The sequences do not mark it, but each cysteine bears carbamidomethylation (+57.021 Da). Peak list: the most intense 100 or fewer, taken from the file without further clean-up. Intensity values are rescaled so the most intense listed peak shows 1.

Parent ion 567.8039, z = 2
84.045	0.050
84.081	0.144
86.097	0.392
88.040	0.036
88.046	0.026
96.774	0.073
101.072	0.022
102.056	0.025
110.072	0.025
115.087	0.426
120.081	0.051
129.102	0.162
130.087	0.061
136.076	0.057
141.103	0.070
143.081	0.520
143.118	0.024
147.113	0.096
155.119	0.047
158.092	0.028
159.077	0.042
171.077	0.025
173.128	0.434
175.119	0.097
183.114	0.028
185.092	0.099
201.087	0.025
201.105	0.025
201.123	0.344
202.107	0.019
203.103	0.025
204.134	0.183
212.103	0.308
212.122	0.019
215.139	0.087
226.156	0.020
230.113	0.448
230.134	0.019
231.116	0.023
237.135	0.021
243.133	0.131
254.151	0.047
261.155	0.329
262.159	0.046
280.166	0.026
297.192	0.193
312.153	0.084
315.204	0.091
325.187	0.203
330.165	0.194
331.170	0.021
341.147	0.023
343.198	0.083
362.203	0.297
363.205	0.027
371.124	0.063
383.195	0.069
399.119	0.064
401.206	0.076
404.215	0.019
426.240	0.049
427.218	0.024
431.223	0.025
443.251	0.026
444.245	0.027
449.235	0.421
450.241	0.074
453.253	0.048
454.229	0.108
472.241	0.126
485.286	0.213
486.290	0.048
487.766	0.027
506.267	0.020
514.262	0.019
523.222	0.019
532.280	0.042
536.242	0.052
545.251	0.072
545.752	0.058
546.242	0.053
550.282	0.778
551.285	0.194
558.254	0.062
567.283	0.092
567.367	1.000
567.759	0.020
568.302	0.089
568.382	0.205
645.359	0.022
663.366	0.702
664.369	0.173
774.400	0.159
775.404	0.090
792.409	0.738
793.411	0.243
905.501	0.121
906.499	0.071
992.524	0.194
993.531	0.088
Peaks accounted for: no ion series assigned
Sequences that fit: unknown
Neutral mass: 1133.593 Da

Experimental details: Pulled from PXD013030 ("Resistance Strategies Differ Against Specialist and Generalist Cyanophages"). Sample conditions: organism: Synechococcus; treatment: cyanophage infection. Proteins were proteolysed with trypsin. The measurements used Q Exactive as the mass spectrometer and HCD for fragmentation.